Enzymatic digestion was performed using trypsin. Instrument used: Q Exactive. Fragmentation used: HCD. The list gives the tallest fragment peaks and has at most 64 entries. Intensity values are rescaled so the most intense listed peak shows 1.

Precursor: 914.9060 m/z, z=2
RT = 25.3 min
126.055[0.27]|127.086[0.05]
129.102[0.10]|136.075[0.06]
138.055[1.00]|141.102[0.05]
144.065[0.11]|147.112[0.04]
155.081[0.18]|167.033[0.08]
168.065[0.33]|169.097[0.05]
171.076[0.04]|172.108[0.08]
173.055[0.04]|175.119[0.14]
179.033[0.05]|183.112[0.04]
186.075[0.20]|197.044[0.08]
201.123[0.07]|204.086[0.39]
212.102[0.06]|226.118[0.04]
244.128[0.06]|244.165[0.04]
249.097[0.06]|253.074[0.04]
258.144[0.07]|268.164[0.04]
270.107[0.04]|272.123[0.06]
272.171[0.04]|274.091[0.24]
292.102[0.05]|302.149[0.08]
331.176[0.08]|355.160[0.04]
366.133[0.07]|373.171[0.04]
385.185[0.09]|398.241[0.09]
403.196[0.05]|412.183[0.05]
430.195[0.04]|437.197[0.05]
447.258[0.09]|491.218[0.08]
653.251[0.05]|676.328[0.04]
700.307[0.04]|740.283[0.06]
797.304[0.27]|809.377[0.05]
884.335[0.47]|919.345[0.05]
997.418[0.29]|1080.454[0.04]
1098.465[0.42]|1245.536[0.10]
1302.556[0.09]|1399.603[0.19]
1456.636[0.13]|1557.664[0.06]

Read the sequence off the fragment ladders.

The precursor's neutral mass is 1827.797 Da, given m/z 914.9060 and charge 2+.

y series, reading in from the C-terminus, initial value water plus a proton (19.018):
y1 175.119: +156.101 = R
y? 653.251: +478.132 = a stretch of undetermined residues
y? 740.283: +87.032 = S
y? 797.304: +57.021 = G
y? 884.335: +87.031 = S
y? 997.418: +113.083 = L/I
y? 1098.465: +101.047 = T
y? 1245.536: +147.071 = F
y? 1302.556: +57.020 = G
y? 1399.603: +97.047 = P
y? 1456.636: +57.033 = G
y? 1557.664: +101.028 = T
From the last y ion to the whole peptide (MH+): 271.14 = maybe D + R; order not shown

b series (read from the N-terminus; start 1.007, a proton):
b2 173.055: +172.048 = maybe D + G; order not shown
b3 272.123: +99.068 = V
b4 373.171: +101.048 = T
b5 430.195: +57.024 = G

Putting the steps together: {172.048}VTGPGFTLSGS{478.132}R. This is not a full sequence. Leu and Ile weigh the same, so both are written L.

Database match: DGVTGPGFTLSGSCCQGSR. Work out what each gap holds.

172.048 = DG (calculated 172.048)
478.132 = CCQGS (calculated 478.130)
Total: 1827.788 Da calculated, 1827.797 Da from the precursor.

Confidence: 0.99
What each peak is:
173.055 b2
175.119 y1
212.102 int GPG
244.128 a3
258.144 int GVT
272.123 b3
302.149 y3-NH3
355.160 b4-H2O
373.171 b4
403.196 int PGFT
412.183 b5-H2O
430.195 b5
653.251 y6
700.307 y14++
740.283 y7
797.304 y8
884.335 y9
997.418 y10
1080.454 y11-H2O
1098.465 y11
1245.536 y12
1302.556 y13
1399.603 y14
1456.636 y15
1557.664 y16